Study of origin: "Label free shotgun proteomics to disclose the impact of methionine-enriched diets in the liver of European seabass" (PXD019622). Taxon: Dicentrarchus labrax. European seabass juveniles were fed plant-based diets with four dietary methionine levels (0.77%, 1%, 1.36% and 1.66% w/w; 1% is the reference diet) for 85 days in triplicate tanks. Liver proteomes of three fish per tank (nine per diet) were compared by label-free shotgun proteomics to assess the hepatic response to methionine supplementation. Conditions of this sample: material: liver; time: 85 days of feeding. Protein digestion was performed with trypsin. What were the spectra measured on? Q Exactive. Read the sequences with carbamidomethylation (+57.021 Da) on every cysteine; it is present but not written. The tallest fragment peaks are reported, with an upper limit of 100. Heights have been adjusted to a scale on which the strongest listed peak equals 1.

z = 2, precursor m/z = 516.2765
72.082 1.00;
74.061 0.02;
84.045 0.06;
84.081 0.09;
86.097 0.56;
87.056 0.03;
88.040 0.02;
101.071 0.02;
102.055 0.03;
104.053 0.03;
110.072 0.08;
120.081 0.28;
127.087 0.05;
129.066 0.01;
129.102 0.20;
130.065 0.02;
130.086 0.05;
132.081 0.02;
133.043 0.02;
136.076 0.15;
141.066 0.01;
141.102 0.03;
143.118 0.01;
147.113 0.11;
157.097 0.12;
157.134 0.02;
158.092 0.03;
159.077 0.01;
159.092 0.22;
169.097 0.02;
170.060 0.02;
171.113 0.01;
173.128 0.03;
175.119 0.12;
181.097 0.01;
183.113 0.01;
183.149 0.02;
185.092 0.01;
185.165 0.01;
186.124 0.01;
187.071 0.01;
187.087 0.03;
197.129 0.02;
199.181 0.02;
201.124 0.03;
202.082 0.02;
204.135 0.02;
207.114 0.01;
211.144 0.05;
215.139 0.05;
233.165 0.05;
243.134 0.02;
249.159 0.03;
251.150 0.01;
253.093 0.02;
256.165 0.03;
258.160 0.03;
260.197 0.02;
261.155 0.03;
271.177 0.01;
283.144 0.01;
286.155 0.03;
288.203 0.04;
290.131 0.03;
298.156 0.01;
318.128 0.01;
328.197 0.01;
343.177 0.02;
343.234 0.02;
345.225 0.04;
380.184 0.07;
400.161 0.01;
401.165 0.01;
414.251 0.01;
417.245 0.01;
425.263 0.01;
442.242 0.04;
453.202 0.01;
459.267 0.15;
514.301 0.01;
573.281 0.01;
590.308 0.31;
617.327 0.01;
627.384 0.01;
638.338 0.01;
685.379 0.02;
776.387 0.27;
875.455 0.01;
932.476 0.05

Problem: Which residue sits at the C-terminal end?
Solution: Arginine, written R.

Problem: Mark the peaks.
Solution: 175.119 (y1), 288.203 (y2), 345.225 (y3), 459.267 (y4), 590.308 (y5), 776.387 (y6), 875.455 (y7), 932.476 (y8), 157.097 (b2), 256.165 (b3), 442.242 (b4), 573.281 (b5), 158.092 (y1-NH3), 271.177 (y2-NH3), 328.197 (y3-NH3), 380.184 (y6-NH3 2+), 129.102 (a2), 414.251 (a4), 143.118 (internal-GL-CO), 171.113 (internal-GL), 258.160 (internal-VW-CO), 286.155 (internal-VW), 290.131 (internal-WM-CO), 318.128 (internal-WM), 343.177 (internal-GVW), 72.082 (immonium V), 86.097 (immonium L/I), 87.056 (immonium N), 104.053 (immonium M), 159.092 (immonium W)

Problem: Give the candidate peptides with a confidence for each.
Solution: VGVWMNGLR
Probability correct: 99%
Alternative assignments: none found

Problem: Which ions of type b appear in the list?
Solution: b2, b3, b4 and b5.

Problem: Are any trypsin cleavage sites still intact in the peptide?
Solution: No missed sites.

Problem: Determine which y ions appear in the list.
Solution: y1, y2, y3, y4, y5, y6, y7 and y8.

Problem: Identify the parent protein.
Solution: Peroxiredoxin-like 2A (DLA_Ib05040, E6ZHX8), residues 149 to 157 (shared; other genes: 1).